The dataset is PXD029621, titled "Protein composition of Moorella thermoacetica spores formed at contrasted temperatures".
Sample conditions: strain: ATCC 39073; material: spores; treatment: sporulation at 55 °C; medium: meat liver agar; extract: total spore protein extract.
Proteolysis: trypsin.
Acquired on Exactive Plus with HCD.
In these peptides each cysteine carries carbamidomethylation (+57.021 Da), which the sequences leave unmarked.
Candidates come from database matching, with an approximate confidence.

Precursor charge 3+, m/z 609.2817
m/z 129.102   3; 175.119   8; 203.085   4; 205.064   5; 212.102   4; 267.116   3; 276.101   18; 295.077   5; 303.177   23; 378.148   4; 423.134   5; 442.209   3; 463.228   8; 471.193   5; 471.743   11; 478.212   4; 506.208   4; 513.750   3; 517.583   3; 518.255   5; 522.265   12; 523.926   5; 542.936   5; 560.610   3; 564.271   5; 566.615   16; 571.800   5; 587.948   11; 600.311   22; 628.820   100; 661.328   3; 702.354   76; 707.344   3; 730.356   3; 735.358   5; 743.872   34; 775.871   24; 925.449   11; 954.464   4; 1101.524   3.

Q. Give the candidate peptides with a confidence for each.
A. AGM(ox)M(ox)FGGVTPGAREEQR (99%)

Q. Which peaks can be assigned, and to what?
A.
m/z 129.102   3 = n/a; 175.119   8 = y1; 203.085   4 = n/a; 205.064   5 = internal GM(ox); 212.102   4 = b3-CH4SO; 267.116   3 = n/a; 276.101   18 = b3; 295.077   5 = internal M(ox)M(ox); 303.177   23 = y2; 378.148   4 = n/a; 423.134   5 = b4; 442.209   3 = n/a; 463.228   8 = y8-NH3 2+; 471.193   5 = n/a; 471.743   11 = y8 2+; 478.212   4 = n/a; 506.208   4 = b5-CH4SO; 513.750   3 = y9-NH3 2+; 517.583   3 = y14 3+; 518.255   5 = n/a; 522.265   12 = y9 2+; 523.926   5 = n/a; 542.936   5 = n/a; 560.610   3 = n/a; 564.271   5 = n/a; 566.615   16 = n/a; 571.800   5 = y10 2+; 587.948   11 = prec-CH4SO 3+; 600.311   22 = y11 2+; 628.820   100 = y12 2+; 661.328   3 = n/a; 702.354   76 = y13 2+; 707.344   3 = n/a; 730.356   3 = n/a; 735.358   5 = n/a; 743.872   34 = y14-CH4SO 2+; 775.871   24 = y14 2+; 925.449   11 = y8-NH3; 954.464   4 = n/a; 1101.524   3 = n/a.